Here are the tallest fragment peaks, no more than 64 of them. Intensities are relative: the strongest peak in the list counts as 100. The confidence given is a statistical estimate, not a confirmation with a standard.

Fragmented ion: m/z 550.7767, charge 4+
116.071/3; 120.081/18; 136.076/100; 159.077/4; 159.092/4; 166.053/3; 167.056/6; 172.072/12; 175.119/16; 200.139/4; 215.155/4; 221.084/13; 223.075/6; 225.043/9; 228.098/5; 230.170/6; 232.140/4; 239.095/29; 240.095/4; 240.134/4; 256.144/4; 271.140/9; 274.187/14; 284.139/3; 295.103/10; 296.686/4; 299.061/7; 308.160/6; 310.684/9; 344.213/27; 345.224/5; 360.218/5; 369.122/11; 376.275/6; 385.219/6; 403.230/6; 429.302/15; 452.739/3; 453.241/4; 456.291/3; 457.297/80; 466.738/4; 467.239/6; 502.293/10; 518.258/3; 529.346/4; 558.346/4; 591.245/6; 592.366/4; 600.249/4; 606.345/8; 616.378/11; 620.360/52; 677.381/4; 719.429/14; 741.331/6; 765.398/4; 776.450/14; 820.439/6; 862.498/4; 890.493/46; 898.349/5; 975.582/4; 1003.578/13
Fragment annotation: y1 at 175.119; y2 at 274.187; y3 at 403.230; y4 at 518.258; y13^2+ at 741.331; b1 at 344.213; b2 at 457.297; b3 at 620.360; b4 at 719.429; b5 at 776.450; b6 at 890.493; b7 at 1003.578; y3-H2O at 385.219; a2 at 429.302; a3 at 592.366; a6 at 862.498; a7 at 975.582; int. SA at 159.077; int. GN at 172.072; int. PW-CO at 256.144; int. VGN at 271.140; int. PW at 284.139; immonium Y at 136.076; immonium W at 159.092; tag ion at 230.170
Interpretation: [TMT6plex]-NIYVGNLPWSASEDEVR and a sodium ion in place of a proton (+21.982 Da), position not fixed by the fragments (0.90)
Protein: RNA-binding protein (DQK91_13565, A0A6P1ZFQ6)
Residues: 4-20

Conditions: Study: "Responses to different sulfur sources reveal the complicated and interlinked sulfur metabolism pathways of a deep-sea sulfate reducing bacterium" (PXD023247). The sample comes from Oceanidesulfovibrio marinus. The protein sample was treated with trypsin for digestion. Recorded with HCD fragmentation (instrument: Q Exactive Plus).